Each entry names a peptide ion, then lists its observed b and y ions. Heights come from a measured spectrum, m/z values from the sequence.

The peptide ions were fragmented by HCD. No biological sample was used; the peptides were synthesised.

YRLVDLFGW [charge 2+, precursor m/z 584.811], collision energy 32
ion 205.097: 710 y1 | ion 262.119: 1000 y2 | ion 320.172: 50 b2 | ion 409.187: 70 y3 | ion 433.256: 20 b3 | ion 532.324: 90 b4 | ion 647.351: 770 b5 | ion 760.435: 660 b6 | ion 907.504: 890 b7 | ion 964.525: 740 b8

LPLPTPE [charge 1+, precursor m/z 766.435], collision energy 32
ion 211.144: 210 b2 | ion 245.113: 1000 y2 | ion 324.228: 100 b3 | ion 346.161: 60 y3 | ion 421.281: 60 b4 | ion 443.214: 290 y4 | ion 522.329: 130 b5 | ion 556.298: 50 y5 | ion 653.350: 40 y6

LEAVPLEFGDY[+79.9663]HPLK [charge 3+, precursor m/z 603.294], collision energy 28
ion 147.113: 70 y1 | ion 243.134: 380 b2 | ion 314.171: 320 b3 | ion 357.250: 100 y3 | ion 413.239: 50 b4 | ion 455.197: 20 y7++ | ion 494.309: 10 y4 | ion 510.292: 20 b5 | ion 528.731: 60 y8++ | ion 593.252: 40 y9++
ion 698.321: 1000 y11++ | ion 737.338: 70 y5 | ion 747.855: 90 y12++ | ion 783.374: 40 y13++ | ion 852.365: 20 y6 | ion 909.387: 210 y7 | ion 1056.455: 200 y8 | ion 1185.498: 100 y9 | ion 1298.582: 50 y10 | ion 1395.634: 60 y11

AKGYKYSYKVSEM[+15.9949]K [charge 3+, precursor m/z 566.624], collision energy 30
ion 147.113: 60 y1 | ion 200.139: 210 b2 | ion 257.161: 20 b3 | ion 294.148: 160 y2 | ion 369.197: 50 y6++ | ion 420.224: 30 b4 | ion 423.191: 20 y3 | ion 450.728: 20 y7++ | ion 481.243: 10 b8++ | ion 494.244: 40 y8++
ion 510.223: 190 y4 | ion 545.290: 750 b9++ | ion 548.319: 30 b5 | ion 575.776: 50 y9++ | ion 594.824: 90 b10++ | ion 609.291: 240 y5 | ion 638.340: 10 b11++ | ion 639.824: 90 y10++ | ion 702.862: 100 b12++ | ion 711.382: 20 b6
ion 721.355: 60 y11++ | ion 737.386: 70 y6 | ion 749.866: 1000 y12++ | ion 776.379: 40 b13++ | ion 798.414: 30 b7 | ion 813.913: 30 y13++ | ion 900.450: 30 y7 | ion 961.478: 50 b8 | ion 987.482: 50 y8 | ion 1150.545: 70 y9

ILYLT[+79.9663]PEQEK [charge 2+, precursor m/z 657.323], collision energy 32
ion 147.113: 150 y1 | ion 227.175: 480 b2 | ion 276.155: 50 y2 | ion 390.239: 170 b3 | ion 404.214: 110 y3 | ion 533.257: 30 y4 | ion 544.239: 110 y8++ | ion 630.309: 1000 y5 | ion 811.323: 150 y6 | ion 924.407: 190 y7
ion 1087.471: 340 y8 | ion 1200.555: 70 y9

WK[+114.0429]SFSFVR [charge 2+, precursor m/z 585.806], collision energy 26
ion 175.119: 40 y1 | ion 274.187: 20 y2 | ion 421.256: 30 y3 | ion 429.224: 140 b2 | ion 492.767: 70 y7++ | ion 508.288: 70 y4 | ion 516.257: 40 b3 | ion 655.356: 100 y5 | ion 742.388: 1000 y6 | ion 897.425: 10 b6
ion 984.526: 130 y7 | ion 996.494: 50 b7

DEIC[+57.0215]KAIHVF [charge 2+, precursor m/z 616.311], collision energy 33
ion 166.086: 760 y1 | ion 245.077: 1000 b2 | ion 265.155: 300 y2 | ion 358.161: 200 b3 | ion 359.165: 40 b6++ | ion 402.214: 390 y3 | ion 437.734: 150 y7++ | ion 484.237: 840 b8++ | ion 494.276: 170 y8++ | ion 515.298: 90 y4
ion 518.192: 70 b4 | ion 533.771: 110 b9++ | ion 558.797: 60 y9++ | ion 586.335: 140 y5 | ion 646.286: 50 b5 | ion 714.430: 130 y6 | ion 717.324: 270 b6 | ion 830.408: 440 b7 | ion 874.460: 200 y7 | ion 967.467: 230 b8
ion 987.544: 70 y8

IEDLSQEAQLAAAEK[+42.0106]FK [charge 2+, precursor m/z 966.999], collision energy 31
ion 147.113: 90 y1 | ion 243.134: 350 b2 | ion 294.181: 210 y2 | ion 358.161: 1000 b3 | ion 464.287: 480 y3 | ion 471.245: 50 b4 | ion 593.329: 350 y4 | ion 664.366: 490 y5 | ion 735.404: 710 y6 | ion 806.441: 790 y7
ion 815.378: 60 b7 | ion 919.525: 540 y8 | ion 1047.583: 430 y9 | ion 1118.620: 700 y10 | ion 1127.558: 60 b10 | ion 1247.663: 500 y11 | ion 1375.722: 280 y12 | ion 1462.754: 480 y13

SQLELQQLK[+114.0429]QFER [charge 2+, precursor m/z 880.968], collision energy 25
ion 175.119: 180 y1 | ion 216.098: 560 b2 | ion 304.162: 170 y2 | ion 329.182: 290 b3 | ion 451.230: 380 y3 | ion 458.225: 530 b4 | ion 571.309: 320 b5 | ion 579.289: 570 y4 | ion 595.817: 90 y8++ | ion 652.359: 130 y9++
ion 699.367: 210 b6 | ion 716.881: 200 y10++ | ion 773.423: 620 y11++ | ion 821.426: 750 y5 | ion 827.426: 190 b7 | ion 837.452: 20 y12++ | ion 934.510: 560 y6 | ion 940.510: 290 b8 | ion 1062.569: 890 y7 | ion 1182.648: 290 b9
ion 1190.628: 1000 y8 | ion 1303.712: 620 y9 | ion 1310.706: 100 b10 | ion 1432.754: 330 y10 | ion 1457.775: 50 b11 | ion 1545.838: 140 y11 | ion 1586.817: 70 b12

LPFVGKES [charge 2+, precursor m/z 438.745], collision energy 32
ion 106.050: 60 y1 | ion 211.144: 190 b2 | ion 235.092: 30 y2 | ion 333.676: 20 y6++ | ion 358.213: 60 b3 | ion 363.187: 110 y3 | ion 382.203: 1000 y7++ | ion 420.209: 460 y4 | ion 457.281: 30 b4 | ion 519.277: 570 y5
ion 666.346: 580 y6 | ion 763.398: 220 y7

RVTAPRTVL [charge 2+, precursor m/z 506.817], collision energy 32
ion 132.102: 280 y1 | ion 231.170: 200 y2 | ion 256.177: 90 b2 | ion 341.211: 970 b6++ | ion 357.224: 90 b3 | ion 391.735: 500 b7++ | ion 428.262: 950 b4 | ion 441.269: 650 b8++ | ion 525.314: 50 b5 | ion 585.372: 270 y5
ion 656.409: 230 y6 | ion 757.457: 1000 y7 | ion 856.525: 950 y8

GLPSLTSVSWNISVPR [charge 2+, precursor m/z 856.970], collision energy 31
ion 171.113: 30 b2 | ion 175.119: 130 y1 | ion 268.166: 40 b3 | ion 272.172: 560 y2 | ion 355.198: 80 b4 | ion 371.240: 120 y3 | ion 458.272: 320 y4 | ion 569.329: 40 b6 | ion 571.356: 140 y5 | ion 685.399: 210 y6
ion 755.430: 30 b8 | ion 771.917: 120 y14++ | ion 871.478: 270 y7 | ion 958.510: 1000 y8 | ion 1057.579: 350 y9 | ion 1144.611: 650 y10 | ion 1245.659: 730 y11 | ion 1358.743: 190 y12 | ion 1445.775: 140 y13 | ion 1542.828: 70 y14

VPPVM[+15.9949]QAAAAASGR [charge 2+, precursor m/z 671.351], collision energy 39
ion 175.119: 250 y1 | ion 197.128: 559 b2 | ion 232.140: 59 y2 | ion 294.181: 294 b3 | ion 319.172: 74 y3 | ion 390.210: 118 y4 | ion 393.250: 15 b4 | ion 461.247: 162 y5 | ion 475.230: 59 y10++ | ion 532.284: 250 y6
ion 573.290: 177 y12++ | ion 603.321: 500 y7 | ion 621.817: 1000 y13++ | ion 674.358: 529 y8 | ion 802.417: 427 y9 | ion 949.452: 147 y10 | ion 1048.520: 59 y11 | ion 1145.573: 235 y12